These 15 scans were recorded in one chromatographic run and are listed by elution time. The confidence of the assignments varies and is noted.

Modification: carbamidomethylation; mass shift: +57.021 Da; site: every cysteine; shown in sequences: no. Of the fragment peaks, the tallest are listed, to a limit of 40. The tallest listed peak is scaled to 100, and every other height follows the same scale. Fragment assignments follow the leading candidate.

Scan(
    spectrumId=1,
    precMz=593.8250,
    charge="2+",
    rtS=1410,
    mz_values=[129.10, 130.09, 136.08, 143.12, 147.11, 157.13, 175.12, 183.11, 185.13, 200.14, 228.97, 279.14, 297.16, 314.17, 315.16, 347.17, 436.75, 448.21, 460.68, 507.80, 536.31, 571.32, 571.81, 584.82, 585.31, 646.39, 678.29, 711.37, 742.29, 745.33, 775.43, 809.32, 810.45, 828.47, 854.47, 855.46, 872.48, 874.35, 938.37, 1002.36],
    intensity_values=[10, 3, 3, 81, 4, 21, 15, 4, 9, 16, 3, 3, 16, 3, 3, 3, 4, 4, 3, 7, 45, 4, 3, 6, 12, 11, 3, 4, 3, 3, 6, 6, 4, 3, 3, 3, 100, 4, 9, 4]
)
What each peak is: no ion series assigned
Possible peptides: not identified
Precursor neutral mass: 1185.635 Da

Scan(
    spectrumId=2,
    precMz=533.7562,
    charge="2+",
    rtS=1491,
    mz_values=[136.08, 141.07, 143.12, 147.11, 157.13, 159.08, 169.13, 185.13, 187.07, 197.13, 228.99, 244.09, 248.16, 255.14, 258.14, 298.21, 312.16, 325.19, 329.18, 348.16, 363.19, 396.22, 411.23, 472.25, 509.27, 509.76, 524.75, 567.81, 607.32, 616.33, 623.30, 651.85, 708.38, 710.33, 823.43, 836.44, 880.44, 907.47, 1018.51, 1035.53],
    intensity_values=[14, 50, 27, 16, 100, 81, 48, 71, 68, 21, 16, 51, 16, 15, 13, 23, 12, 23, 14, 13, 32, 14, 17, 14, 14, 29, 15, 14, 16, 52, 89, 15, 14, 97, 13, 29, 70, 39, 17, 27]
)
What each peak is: no ion series assigned
Possible peptides: none found
Precursor neutral mass: 1065.498 Da

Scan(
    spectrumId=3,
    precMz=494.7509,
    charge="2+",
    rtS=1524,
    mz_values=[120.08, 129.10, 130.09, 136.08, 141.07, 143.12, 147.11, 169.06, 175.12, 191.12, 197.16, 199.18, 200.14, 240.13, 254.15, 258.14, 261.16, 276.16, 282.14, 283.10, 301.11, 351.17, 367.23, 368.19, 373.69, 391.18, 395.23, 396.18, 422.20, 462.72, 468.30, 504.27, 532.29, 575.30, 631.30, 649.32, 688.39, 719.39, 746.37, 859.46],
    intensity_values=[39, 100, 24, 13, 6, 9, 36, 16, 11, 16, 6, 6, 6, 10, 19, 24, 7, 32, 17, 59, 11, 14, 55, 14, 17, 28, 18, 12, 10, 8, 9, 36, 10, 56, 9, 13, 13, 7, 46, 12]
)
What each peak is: no ion series assigned
Possible peptides: no reliable match
Precursor neutral mass: 987.487 Da

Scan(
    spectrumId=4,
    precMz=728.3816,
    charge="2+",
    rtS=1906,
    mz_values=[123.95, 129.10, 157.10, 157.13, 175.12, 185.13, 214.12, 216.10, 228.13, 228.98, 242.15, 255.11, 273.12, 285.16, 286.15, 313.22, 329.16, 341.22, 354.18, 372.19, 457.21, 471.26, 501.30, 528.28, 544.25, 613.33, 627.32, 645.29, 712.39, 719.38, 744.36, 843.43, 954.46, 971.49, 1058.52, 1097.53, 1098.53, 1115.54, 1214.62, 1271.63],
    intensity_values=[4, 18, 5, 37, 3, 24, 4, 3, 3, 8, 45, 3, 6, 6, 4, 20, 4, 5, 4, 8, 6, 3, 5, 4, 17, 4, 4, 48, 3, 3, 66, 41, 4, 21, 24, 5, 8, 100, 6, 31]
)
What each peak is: y1 = 175.12; y3 = 329.16; y4 = 457.21; y5 = 544.25; y6 = 645.29; y7 = 744.36; y8 = 843.43; y9 = 971.49; y10 = 1058.52; y11 = 1115.54; y12 = 1214.62; y13 = 1271.63; b2 = 185.13; b3 = 242.15; b4 = 341.22; b7 = 613.33; b8 = 712.39; y9-17 = 954.46; y11-18 = 1097.53; y13-18^2+ = 627.32; a2 = 157.13; a4 = 313.22; parent-18^2+ = 719.38; int GV-28 = 129.10; int GV = 157.10; int GVG = 214.12; int SQ = 216.10; int QV = 228.13; int GSQ-18 = 255.11; int GSQ = 273.12; int VGSQ = 372.19
Possible peptides:
1. AIGVGSQVVTSQD(-h2o)GR, probability 85%
2. none of these, probability 15%
PTMs: dehydration on D13
Theoretical neutral mass: 1454.7478 Da
Precursor neutral mass: 1454.749 Da

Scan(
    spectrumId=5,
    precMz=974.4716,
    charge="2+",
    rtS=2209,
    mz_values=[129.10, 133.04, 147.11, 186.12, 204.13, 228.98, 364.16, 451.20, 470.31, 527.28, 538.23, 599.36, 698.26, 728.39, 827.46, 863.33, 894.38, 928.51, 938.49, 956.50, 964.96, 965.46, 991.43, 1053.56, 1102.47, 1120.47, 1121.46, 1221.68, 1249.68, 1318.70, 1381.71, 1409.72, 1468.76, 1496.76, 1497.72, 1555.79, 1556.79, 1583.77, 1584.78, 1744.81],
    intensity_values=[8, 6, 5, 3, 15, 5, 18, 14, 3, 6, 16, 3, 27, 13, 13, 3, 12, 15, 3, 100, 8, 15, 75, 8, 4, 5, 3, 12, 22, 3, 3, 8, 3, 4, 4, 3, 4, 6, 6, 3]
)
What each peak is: y1 = 147.11; y2 = 204.13; y3 = 364.16; y4 = 451.20; y5 = 538.23; y6 = 698.26; y8 = 894.38; y9 = 991.43; y10 = 1120.47; b4 = 470.31; b5 = 599.36; b6 = 728.39; b7 = 827.46; b8 = 956.50; b9 = 1053.56; b9^2+ = 527.28; b11 = 1249.68; b12 = 1409.72; b14 = 1583.77; y1-18 = 129.10; y2-18 = 186.12; y10-18 = 1102.47; b8-18 = 938.49; a8 = 928.51; a11 = 1221.68; a12 = 1381.71; a14 = 1555.79; parent-18^2+ = 964.96; parent-17^2+ = 965.46; imm(C(cam)) = 133.04; a14 isotope = 1556.79; b14 isotope = 1584.78
Possible peptides:
1. LSLREEVEPPVCSSCGK with an M+1 precursor, probability 99%
PTMs: only the fixed ones
Theoretical neutral mass: 1945.9237 Da
Precursor neutral mass: 1946.929 Da (M+1 peak)

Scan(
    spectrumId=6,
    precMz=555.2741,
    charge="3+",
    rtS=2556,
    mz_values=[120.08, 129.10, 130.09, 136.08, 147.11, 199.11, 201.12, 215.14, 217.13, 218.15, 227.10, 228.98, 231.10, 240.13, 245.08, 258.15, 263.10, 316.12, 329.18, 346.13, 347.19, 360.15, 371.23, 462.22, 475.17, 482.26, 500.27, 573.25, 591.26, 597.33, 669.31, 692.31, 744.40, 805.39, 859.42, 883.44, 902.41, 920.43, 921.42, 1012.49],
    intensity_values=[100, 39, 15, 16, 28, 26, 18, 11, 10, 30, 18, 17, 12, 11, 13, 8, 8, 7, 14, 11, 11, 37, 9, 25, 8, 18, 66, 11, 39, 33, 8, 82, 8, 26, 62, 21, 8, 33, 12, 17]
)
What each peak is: y1 = 147.11; y2 = 218.15; y3 = 347.19; y4 = 462.22; y6 = 692.31; y7 = 805.39; y8 = 920.43; b2 = 258.15; b3 = 371.23; b4 = 500.27; b5 = 597.33; b6 = 744.40; b7 = 859.42; y1-18 = 129.10; y1-17 = 130.09; y2-17 = 201.12; y3-18 = 329.18; y8-18 = 902.41; b2-18 = 240.13; b4-18 = 482.26; int EP-28 = 199.11; int EP = 227.10; int SE(me) = 231.10; int DE = 245.08; int FD = 263.10; int DEA = 316.12; int SE(me)D = 346.13; int PFD = 360.15; int SE(me)DE = 475.17; imm(F) = 120.08
Possible peptides:
1. KEIEPFDLSE(me)DEAK, probability 35%
2. none of these, probability 65%
Precursor neutral mass: 1662.800 Da

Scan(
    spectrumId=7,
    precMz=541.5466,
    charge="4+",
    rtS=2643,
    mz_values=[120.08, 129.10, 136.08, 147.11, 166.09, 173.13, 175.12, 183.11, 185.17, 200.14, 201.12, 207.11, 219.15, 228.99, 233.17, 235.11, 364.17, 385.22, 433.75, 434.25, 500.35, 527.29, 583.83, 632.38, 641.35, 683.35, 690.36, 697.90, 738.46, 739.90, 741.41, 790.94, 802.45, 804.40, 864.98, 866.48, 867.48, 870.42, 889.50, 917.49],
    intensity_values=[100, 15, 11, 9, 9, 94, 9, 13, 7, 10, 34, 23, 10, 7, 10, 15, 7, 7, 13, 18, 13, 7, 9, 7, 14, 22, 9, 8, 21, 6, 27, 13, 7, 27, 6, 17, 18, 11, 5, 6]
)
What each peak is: y1 = 147.11; y6 = 738.46; y10^2+ = 583.83; y11^2+ = 641.35; y12^2+ = 697.90; y13^2+ = 741.41; y14^2+ = 790.94; b2 = 201.12; y1-18 = 129.10; b2-18 = 183.11; a2 = 173.13; int FS-28 = 207.11; int FS = 235.11; imm(F) = 120.08
Possible peptides:
1. TVFSFVSIDENGKPRPIQK with an M+1 precursor, probability 90%
PTMs: none
Theoretical neutral mass: 2161.1532 Da
Precursor neutral mass: 2162.157 Da (M+1 peak)

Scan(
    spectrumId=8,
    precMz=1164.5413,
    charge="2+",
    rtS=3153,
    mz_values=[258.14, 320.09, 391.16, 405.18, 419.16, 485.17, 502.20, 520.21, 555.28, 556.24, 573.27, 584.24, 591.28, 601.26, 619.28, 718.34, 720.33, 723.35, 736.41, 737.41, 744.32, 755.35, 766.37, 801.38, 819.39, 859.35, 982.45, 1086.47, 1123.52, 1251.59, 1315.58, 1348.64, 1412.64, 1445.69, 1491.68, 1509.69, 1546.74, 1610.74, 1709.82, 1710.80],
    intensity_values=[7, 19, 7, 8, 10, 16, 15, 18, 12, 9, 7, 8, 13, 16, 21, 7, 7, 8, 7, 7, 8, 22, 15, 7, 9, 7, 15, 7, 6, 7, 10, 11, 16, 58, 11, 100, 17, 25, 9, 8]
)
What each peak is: y6 = 744.32; y7 = 859.35; y10 = 1086.47; y13 = 1315.58; y14 = 1412.64; y15 = 1509.69; y15^2+ = 755.35; y16 = 1610.74; y17 = 1709.82; b3 = 258.14; y11-64 = 1123.52; y13-64 = 1251.59; y14-64 = 1348.64; y15-64 = 1445.69; y15-18 = 1491.68; y15-64^2+ = 723.35; y16-64 = 1546.74
Possible peptides:
1. SLGMEVVTPPGATGGIDTDYM(ox)AK with an M+2 precursor, probability 90%
PTMs: oxidation on M21
Theoretical neutral mass: 2325.0868 Da
Precursor neutral mass: 2327.068 Da (M+2 peak)

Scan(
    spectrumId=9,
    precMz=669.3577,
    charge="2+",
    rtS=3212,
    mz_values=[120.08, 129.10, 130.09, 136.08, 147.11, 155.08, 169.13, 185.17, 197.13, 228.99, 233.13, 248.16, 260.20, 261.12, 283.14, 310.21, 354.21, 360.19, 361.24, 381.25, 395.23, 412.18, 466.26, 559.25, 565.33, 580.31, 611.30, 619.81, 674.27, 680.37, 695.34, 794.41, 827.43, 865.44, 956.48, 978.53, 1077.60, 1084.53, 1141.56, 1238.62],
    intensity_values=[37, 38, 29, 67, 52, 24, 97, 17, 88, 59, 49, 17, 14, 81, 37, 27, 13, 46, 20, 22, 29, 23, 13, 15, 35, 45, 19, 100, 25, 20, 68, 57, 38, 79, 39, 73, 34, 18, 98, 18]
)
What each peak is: y1 = 147.11; y2 = 248.16; y3 = 395.23; y4 = 466.26; y5 = 580.31; y6 = 695.34; y7 = 794.41; y8 = 865.44; y9 = 978.53; y10 = 1077.60; b2 = 261.12; b3 = 360.19; y1-18 = 129.10; y1-17 = 130.09; a2 = 233.13; int PV-28 = 169.13; int PV = 197.13; int PVI = 310.21; int PVIA = 381.25; imm(F) = 120.08; imm(Y) = 136.08
Possible peptides:
1. YPVIAVN(deam)NAFTK, probability 95%
PTMs: deamidation on N7
Theoretical neutral mass: 1336.7027 Da
Precursor neutral mass: 1336.701 Da

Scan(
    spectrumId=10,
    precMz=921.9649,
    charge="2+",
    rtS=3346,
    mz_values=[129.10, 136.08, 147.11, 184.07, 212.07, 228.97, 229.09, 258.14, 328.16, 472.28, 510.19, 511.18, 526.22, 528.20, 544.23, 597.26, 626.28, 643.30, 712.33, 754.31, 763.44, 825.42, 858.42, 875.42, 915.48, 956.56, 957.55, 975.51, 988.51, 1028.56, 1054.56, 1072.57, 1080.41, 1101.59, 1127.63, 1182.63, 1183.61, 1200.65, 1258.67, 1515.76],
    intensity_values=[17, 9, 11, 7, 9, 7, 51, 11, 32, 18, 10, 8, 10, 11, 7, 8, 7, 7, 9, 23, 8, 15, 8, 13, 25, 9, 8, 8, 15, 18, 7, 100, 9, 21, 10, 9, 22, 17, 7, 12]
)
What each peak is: y1 = 147.11; y6 = 763.44; y8 = 975.51; y9 = 1072.57; y13 = 1515.76; b2 = 229.09; b3 = 328.16; b5 = 544.23; b6 = 643.30; y1-18 = 129.10; y9-18 = 1054.56; y10-17 = 1183.61; b2-17 = 212.07; b5-18 = 526.22; b6-17 = 626.28; int PPDW(ox)SL = 712.33
Possible peptides:
1. NNVSEVQPPDW(ox)SLITK, probability 70%
2. none of these, probability 30%
Precursor neutral mass: 1841.915 Da

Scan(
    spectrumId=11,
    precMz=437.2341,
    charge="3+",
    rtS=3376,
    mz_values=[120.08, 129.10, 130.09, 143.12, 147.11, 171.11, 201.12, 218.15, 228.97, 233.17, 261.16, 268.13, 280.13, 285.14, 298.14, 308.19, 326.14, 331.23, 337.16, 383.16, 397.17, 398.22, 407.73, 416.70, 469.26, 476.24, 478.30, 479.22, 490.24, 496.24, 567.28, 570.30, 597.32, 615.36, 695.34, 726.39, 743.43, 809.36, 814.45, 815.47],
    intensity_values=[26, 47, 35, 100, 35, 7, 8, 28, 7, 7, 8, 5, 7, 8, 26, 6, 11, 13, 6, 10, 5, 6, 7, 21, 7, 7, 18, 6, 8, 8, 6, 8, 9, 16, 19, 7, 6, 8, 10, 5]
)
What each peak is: y1 = 147.11; y2 = 218.15; y3 = 331.23; y4 = 478.30; y5 = 615.36; y5^2+ = 308.19; y6 = 743.43; y7 = 814.45; y7^2+ = 407.73; y10^2+ = 570.30; b2 = 171.11; b3 = 268.13; b4 = 383.16; b5 = 496.24; b6 = 567.28; b7 = 695.34; b8^2+ = 416.70; b9^2+ = 490.24; y1-18 = 129.10; y1-17 = 130.09; y2-17 = 201.12; y6-17 = 726.39; a2 = 143.12; int FL-28 = 233.17; int FL = 261.16; int HF = 285.14; int ID(-h2o)D = 326.14; int AQH = 337.16; int D(-h2o)DIA = 397.17; int HFL = 398.22; int HFLA = 469.26; imm(F) = 120.08
Possible peptides:
1. GID(-h2o)DIAQHFLAK, probability 65%
2. GIDD(-h2o)IAQHFLAK, probability 25%
Same sequence; the site is what is uncertain.
Precursor neutral mass: 1308.680 Da

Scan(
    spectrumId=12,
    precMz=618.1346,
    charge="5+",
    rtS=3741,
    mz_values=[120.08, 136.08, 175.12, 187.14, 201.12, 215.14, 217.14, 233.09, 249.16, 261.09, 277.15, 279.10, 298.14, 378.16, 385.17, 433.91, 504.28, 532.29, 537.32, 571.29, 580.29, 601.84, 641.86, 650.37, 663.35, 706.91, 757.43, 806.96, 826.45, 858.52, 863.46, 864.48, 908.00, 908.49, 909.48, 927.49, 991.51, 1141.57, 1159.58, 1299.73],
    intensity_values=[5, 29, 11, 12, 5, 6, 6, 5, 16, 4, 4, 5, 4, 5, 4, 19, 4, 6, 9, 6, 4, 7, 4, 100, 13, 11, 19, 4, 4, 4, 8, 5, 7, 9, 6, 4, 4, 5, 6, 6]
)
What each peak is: y1 = 175.12; y9^2+ = 537.32; y10^2+ = 601.84; y11 = 1299.73; y11^2+ = 650.37; y11^3+ = 433.91; y12^2+ = 706.91; y13^2+ = 757.43; y14^2+ = 806.96; y15^2+ = 864.48; y16^2+ = 908.00; b2 = 277.15; b7 = 826.45; b8 = 927.49; b10 = 1159.58; b10^2+ = 580.29; y11-17^2+ = 641.86; b8-18 = 909.48; b10-18 = 1141.57; b10-18^2+ = 571.29; a2 = 249.16; int LT-28 = 187.14; int LS = 201.12; int LT = 215.14; int TM = 233.09; imm(Y) = 136.08
Possible peptides:
1. YIELHGLTMTLSDVTIPEEATK(me)K(me)IAER, probability 35%
2. YIELHGLTMTLSDVTIPEEATK(me)KIAE(me)R, probability 10%
3. YIELHGLTMTLSDVTIPEEATKK(me)IAE(me)R, probability 10%
4. YIELHGLTMTLSDVTIPEE(me)ATKK(me)IAER, probability 10%
5. none of these, probability 35%
Same sequence; the site is what is uncertain.
Precursor neutral mass: 3085.637 Da

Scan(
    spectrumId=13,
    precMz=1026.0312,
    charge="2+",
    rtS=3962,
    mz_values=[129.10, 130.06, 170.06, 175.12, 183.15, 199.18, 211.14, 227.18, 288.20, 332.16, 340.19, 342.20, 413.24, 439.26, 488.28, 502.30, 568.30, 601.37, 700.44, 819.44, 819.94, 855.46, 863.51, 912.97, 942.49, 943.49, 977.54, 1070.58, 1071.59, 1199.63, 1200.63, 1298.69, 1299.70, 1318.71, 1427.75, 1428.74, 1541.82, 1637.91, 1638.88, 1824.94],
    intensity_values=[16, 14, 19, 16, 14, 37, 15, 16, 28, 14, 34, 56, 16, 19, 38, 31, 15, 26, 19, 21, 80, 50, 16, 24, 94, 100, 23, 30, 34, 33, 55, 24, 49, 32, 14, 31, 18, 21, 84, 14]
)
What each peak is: y4 = 502.30; y5 = 601.37; y6 = 700.44; y7 = 863.51; y8 = 977.54; y11 = 1318.71; b2 = 332.16; y1-18 = 129.10
Possible peptides:
1. LW(diox)STNVNNLNYVVNQIK, probability 40%
2. none of these, probability 60%
Precursor neutral mass: 2050.048 Da

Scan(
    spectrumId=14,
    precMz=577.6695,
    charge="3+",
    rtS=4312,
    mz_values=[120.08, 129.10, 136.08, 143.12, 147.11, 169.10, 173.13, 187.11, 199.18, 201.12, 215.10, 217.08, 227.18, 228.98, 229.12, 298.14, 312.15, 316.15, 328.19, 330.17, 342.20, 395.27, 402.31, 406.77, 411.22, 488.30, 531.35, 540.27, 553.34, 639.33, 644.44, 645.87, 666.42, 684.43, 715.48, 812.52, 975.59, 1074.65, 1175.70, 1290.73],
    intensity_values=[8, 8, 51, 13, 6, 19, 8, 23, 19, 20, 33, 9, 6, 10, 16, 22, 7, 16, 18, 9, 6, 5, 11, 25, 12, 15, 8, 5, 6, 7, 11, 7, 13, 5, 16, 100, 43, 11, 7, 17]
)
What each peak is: y1 = 147.11; y3 = 402.31; y4 = 531.35; y5 = 644.44; y6 = 715.48; y7 = 812.52; y7^2+ = 406.77; y8 = 975.59; y8^2+ = 488.30; y9 = 1074.65; y10 = 1175.70; y11 = 1290.73; y11^2+ = 645.87; b2 = 215.10; b3 = 328.19; y1-18 = 129.10; b6-18 = 639.33; a2 = 187.11; int PA = 169.10; int TV-28 = 173.13; int LI-28 = 199.18; int TV = 201.12; int DT = 217.08; int LI = 227.18; int DL = 229.12; int DTV-18 = 298.14; int IDT-18 = 312.15; int DTV = 316.15; int IDT = 330.17; int DLI = 342.20; int PALE = 411.22; int PALEK(me)L = 666.42; imm(Y) = 136.08
Possible peptides:
1. VDLIDTVYPALEK(me)LK, probability 85%
2. none of these, probability 15%
PTMs: methylation on K13
Theoretical neutral mass: 1729.9866 Da
Precursor neutral mass: 1729.987 Da

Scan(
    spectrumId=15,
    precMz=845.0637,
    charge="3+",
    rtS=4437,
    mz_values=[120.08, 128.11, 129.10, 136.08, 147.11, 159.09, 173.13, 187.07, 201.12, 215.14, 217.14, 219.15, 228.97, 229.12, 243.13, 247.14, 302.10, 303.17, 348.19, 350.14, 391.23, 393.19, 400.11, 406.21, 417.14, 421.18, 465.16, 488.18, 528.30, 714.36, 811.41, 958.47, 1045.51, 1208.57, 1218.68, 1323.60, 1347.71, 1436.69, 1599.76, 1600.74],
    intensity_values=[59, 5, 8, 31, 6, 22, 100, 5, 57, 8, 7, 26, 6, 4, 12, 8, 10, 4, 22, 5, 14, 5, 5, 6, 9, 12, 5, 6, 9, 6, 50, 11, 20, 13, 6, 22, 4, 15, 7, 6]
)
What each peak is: no ion series assigned
Possible peptides: no confident match
Precursor neutral mass: 2532.169 Da

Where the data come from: Recorded for this sample: organism: Metallosphaera javensis; material: whole cells; treatment: none (host monoculture). For digestion, trypsin was used. Acquisition: HCD on Orbitrap Exploris 480.